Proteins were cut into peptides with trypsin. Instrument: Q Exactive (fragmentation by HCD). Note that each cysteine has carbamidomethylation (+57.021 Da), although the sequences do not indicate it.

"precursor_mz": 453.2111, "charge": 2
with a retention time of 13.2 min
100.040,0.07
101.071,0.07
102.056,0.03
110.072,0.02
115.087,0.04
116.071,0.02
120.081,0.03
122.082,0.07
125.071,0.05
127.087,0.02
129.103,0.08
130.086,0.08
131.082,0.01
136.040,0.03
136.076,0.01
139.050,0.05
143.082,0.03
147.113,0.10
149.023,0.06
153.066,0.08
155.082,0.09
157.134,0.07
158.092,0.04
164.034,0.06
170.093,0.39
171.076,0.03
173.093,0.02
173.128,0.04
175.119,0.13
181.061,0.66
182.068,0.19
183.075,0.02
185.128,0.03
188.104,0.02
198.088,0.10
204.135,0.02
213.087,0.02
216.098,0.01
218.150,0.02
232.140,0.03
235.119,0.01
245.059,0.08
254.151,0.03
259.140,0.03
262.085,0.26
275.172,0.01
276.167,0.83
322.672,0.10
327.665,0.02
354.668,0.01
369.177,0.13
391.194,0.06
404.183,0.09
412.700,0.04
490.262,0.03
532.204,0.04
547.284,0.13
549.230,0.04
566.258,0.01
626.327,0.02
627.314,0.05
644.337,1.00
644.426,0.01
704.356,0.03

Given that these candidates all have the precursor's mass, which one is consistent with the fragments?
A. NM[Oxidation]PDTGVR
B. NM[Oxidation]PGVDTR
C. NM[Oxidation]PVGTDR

Final answer: B, NM[Oxidation]PGVDTR. A count of matched b and y ions gives 5 for A, 8 for B and 6 for C.

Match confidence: confident, 99%
Fragment matches: [(127.087, "int. PG-CO"), (155.082, "int. PG"), (158.092, "y1-NH3"), (175.119, "y1"), (198.088, "b2-CH4SO"), (245.059, "b2-NH3"), (254.151, "int. PGV"), (259.140, "y2-NH3"), (262.085, "b2"), (276.167, "y2"), (322.672, "y6^2"), (369.177, "int. PGVD"), (391.194, "y3"), (490.262, "y4"), (547.284, "y5"), (566.258, "b6-CH4SO"), (626.327, "y6-H2O"), (627.314, "y6-NH3"), (644.337, "y6")]